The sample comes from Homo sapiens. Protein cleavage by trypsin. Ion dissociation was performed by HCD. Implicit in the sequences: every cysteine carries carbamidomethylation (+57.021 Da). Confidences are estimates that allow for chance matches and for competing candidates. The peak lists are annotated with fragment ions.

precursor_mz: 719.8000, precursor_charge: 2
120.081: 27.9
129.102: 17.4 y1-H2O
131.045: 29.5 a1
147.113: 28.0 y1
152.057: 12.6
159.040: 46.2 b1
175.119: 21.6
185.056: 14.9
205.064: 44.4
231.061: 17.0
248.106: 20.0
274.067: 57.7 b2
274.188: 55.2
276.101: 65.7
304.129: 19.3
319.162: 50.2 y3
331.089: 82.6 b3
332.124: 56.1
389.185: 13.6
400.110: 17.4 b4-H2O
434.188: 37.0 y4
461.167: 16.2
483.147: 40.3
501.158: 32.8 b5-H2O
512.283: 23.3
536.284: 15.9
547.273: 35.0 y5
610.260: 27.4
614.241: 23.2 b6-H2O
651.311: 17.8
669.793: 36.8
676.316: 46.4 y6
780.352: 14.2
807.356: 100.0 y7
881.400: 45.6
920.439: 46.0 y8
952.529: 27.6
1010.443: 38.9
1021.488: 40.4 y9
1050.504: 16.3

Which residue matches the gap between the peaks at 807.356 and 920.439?
Observed difference: 113.083. Matching residue: leucine or isoleucine (L/I). Residue mass: 113.084.

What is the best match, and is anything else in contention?
[+43.0058]-DDGSTLMEIDGDK - 0.99

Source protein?
Actin-like protein 6A (ACTL6A, O96019), residues 48 to 60.